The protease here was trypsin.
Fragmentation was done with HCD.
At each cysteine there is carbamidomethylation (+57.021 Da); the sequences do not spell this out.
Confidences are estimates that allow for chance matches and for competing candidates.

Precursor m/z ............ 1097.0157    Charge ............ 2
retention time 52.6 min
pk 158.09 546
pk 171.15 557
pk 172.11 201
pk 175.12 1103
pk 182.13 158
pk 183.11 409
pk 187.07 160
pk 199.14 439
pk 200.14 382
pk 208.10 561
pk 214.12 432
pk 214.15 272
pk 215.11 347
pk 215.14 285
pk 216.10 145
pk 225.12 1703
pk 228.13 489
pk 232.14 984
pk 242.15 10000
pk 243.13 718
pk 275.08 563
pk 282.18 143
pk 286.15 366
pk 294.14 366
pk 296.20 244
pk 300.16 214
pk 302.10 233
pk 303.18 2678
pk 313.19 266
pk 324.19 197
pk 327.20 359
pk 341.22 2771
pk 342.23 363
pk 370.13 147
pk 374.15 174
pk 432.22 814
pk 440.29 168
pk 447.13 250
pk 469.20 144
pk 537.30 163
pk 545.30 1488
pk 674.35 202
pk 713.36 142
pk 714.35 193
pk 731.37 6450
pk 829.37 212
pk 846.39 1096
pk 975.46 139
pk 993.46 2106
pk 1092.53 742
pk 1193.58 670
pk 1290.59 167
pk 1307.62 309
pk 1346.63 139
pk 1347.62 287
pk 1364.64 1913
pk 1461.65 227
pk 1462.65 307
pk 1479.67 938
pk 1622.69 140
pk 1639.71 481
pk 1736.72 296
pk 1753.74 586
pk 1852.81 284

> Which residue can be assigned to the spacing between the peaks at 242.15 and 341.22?
That is a gap of 99.07, so it matches valine (V) (residue mass 99.07).

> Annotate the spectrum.
175.12 (y1+), 232.14 (y2+), 303.18 (y3+), 432.22 (y4+), 545.30 (y5+), 674.35 (y6+), 731.37 (y7+), 846.39 (y8+), 993.46 (y9+), 1092.53 (y10+), 1193.58 (y11+), 1307.62 (y12+), 1364.64 (y13+), 1479.67 (y14+), 1639.71 (y15+), 1753.74 (y16+), 1852.81 (y17+), 242.15 (b2+), 341.22 (b3+), 440.29 (b4+), 1347.62 (b12+), 1462.65 (b13+), 158.09 (y1-NH3+), 215.11 (y2-NH3+), 286.15 (y3-NH3+), 713.36 (y7-H2O+), 829.37 (y8-NH3+), 975.46 (y9-H2O+), 1290.59 (y12-NH3+), 1346.63 (y13-H2O+), 1461.65 (y14-H2O+), 1736.72 (y16-NH3+), 225.12 (b2-NH3+), 324.19 (b3-NH3+), 537.30 (b5-NH3+), 214.15 (a2+), 171.15 (internal VV-CO), 187.07 (internal GE), 199.14 (internal VV), 200.14 (internal QV-CO), 214.12 (internal VN), 215.14 (internal EL-CO), 216.10 (internal NT), 228.13 (internal QV), 243.13 (internal EL), 275.08 (internal NC), 300.16 (internal GEL), 302.10 (internal DGE), 313.19 (internal VVN), 327.20 (internal QVV), 374.15 (internal VNC), 447.13 (internal NCN[Deamidated]G)

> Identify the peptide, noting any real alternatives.
LQVVNCN[Deamidated]GNTVFDGELEAGR - 99%

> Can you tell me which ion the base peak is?
The ion observed at m/z 242.15 is b2+. It represents the first 2 residues (LQ), charge 1+.

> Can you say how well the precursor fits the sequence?
The theoretical m/z is 1097.0157, which gives an error of 0.0 ppm.

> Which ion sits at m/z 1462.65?
The annotation at m/z 1462.65 is b13+, which stands for the first 13 residues (LQVVNCNGNTVFD), charge 1+.